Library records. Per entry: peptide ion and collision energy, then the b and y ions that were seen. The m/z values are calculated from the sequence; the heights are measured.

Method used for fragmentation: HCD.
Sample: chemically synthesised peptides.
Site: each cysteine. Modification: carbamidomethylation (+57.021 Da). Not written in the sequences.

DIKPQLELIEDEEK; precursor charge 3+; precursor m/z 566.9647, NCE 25
147.113 8 y1
229.118 19 b2
276.155 8 y2
291.666 7 b5 2+
348.208 10 b6 2+
357.213 3 b3
381.679 18 y6 2+
405.198 4 y3
412.729 23 b7 2+
438.221 13 y7 2+
469.271 8 b8 2+
520.225 21 y4
525.813 2 b9 2+
582.325 38 b5
649.268 100 y5
671.840 4 y11 2+
695.409 31 b6
735.888 49 y12 2+
762.352 89 y6
824.451 65 b7
875.436 65 y7
937.535 35 b8
1004.478 20 y8
1050.619 2 b9
1117.562 2 y9

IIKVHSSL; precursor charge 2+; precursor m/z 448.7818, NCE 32
110.071 8 imm H
132.102 10 y1
219.134 12 y2
227.175 16 b2
296.202 1 b5 2+
306.166 4 y3
335.698 8 y6 2+
339.719 3 b6 2+
383.235 5 b7 2+
392.240 16 y7 2+
443.225 52 y4
454.339 4 b4
542.293 21 y5
591.398 5 b5
670.388 100 y6
765.462 8 b7
783.472 43 y7

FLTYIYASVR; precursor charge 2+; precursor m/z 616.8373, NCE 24
175.119 3 y1
261.160 50 b2
274.187 2 y2
354.706 1 y6 2+
361.219 8 y3
362.207 23 b3
432.257 16 y4
436.237 2 y7 2+
486.761 8 y8 2+
525.271 8 b4
543.303 2 y9 2+
595.320 68 y5
638.355 6 b5
708.404 51 y6
801.418 1 b6
871.467 42 y7
872.455 15 b7
972.515 100 y8
1085.599 4 y9

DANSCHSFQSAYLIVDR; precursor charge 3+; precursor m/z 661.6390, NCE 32
175.119 60 y1
187.071 21 b2
251.653 4 y4 2+
290.146 10 y2
301.114 4 b3
389.214 49 y3
502.298 100 y4
524.201 6 b9 2+
567.717 20 b10 2+
603.236 4 b11 2+
615.382 90 y5
685.236 6 b6
718.370 5 y12 2+
772.268 8 b7
778.446 84 y6
841.901 6 y14 2+
849.483 20 y7
898.923 10 y15 2+
919.336 9 b8
936.515 40 y8
1047.395 5 b9
1064.573 6 y9
1205.464 9 b11

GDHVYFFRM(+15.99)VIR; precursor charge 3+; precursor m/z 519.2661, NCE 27
173.056 2 b2
175.119 10 y1
288.203 1 y2
310.115 53 b3
409.183 19 b4
419.242 7 y6 2+
492.776 13 y7 2+
511.746 3 b8 2+
534.307 3 y4
572.246 3 b5
574.308 100 y8 2+
585.263 2 b9 2+
623.842 84 y9 2+
634.798 5 b10 2+
691.340 2 b11 2+
692.371 12 y10 2+
719.315 3 b6

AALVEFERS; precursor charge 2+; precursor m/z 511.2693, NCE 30
106.050 1 y1
143.081 14 b2
256.166 43 b3
262.151 5 y2
355.234 6 b4
383.690 3 y6 2+
391.194 6 y3
440.232 3 y7 2+
484.277 1 b5
538.262 31 y4
667.305 100 y5
766.373 71 y6
879.457 21 y7
950.494 3 y8